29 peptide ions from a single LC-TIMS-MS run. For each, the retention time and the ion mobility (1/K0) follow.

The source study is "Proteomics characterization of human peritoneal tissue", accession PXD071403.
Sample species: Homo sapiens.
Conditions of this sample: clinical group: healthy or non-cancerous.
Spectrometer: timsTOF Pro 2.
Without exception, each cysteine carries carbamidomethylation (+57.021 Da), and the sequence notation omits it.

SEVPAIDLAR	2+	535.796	40.0	0.883
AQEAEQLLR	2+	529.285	22.9	0.875
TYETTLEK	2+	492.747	13.9	0.832
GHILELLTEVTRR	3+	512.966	59.9	0.816
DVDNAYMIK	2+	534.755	30.7	0.877
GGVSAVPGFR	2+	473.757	29.2	0.804
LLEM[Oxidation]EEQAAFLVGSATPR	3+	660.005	62.1	0.966
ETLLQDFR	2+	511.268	51.2	0.849
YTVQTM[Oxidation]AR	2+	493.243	8.1	0.860
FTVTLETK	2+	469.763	33.4	0.807
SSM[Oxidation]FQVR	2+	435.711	12.7	0.790
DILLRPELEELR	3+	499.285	59.7	0.814
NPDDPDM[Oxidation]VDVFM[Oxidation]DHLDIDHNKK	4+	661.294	40.6	0.898
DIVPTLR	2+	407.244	35.9	0.767
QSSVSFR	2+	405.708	11.0	0.773
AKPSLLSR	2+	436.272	9.2	0.809
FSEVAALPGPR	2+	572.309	35.9	0.862
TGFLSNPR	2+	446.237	21.3	0.811
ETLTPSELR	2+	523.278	25.1	0.874
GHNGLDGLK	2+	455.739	6.3	0.819
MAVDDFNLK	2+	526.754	44.2	0.835
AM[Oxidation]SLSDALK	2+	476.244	23.0	0.838
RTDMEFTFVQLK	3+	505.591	56.2	0.818
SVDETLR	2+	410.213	9.9	0.767
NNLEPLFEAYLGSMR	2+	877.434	80.0	1.063
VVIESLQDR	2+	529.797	26.3	0.886
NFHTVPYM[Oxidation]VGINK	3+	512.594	30.3	0.797
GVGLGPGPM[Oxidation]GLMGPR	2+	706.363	44.2	0.959
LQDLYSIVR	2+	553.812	49.9	0.888